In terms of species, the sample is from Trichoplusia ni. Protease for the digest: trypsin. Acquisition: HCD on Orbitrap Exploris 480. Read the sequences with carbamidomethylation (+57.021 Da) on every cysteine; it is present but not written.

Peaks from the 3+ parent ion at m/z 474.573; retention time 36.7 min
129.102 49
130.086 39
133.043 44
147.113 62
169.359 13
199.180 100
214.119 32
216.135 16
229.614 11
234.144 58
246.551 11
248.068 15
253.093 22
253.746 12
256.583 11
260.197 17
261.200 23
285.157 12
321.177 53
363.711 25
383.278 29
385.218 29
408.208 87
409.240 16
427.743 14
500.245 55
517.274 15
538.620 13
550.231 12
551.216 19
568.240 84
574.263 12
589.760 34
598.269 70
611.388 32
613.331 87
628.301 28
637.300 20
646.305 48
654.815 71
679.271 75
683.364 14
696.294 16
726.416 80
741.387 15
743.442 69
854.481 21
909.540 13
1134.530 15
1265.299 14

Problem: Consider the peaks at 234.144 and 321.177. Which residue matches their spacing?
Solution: A gap of 87.033 fits serine (S), residue mass 87.032.

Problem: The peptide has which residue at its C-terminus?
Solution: Residue: lysine (K).

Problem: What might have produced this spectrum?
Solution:
  LIRIDDQCSSSK [0.99]

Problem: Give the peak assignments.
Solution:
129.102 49 y1-H2O+
130.086 39 y1-NH3+
133.043 44 immonium C(cam)
147.113 62 y1+
169.359 13 unknown
199.180 100 a2+
214.119 32 unknown
216.135 16 y2-H2O+
229.614 11 unknown
234.144 58 y2+
246.551 11 unknown
248.068 15 internal-CS
253.093 22 unknown
253.746 12 unknown
256.583 11 unknown
260.197 17 unknown
261.200 23 unknown
285.157 12 unknown
321.177 53 y3+
363.711 25 b6++
383.278 29 b3+
385.218 29 internal-RID
408.208 87 y4+
409.240 16 unknown
427.743 14 b7++
500.245 55 internal-RIDD
517.274 15 unknown
538.620 13 unknown
550.231 12 y5-H2O+
551.216 19 y5-NH3+
568.240 84 y5+
574.263 12 unknown
589.760 34 y10-NH3++
598.269 70 y10++
611.388 32 b5+
613.331 87 unknown
628.301 28 unknown
637.300 20 unknown
646.305 48 y11-NH3++
654.815 71 y11++
679.271 75 y6-NH3+
683.364 14 unknown
696.294 16 y6+
726.416 80 b6+
741.387 15 unknown
743.442 69 unknown
854.481 21 b7+
909.540 13 unknown
1134.530 15 unknown
1265.299 14 unknown

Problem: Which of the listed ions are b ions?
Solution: b3, b5, b6 and b7.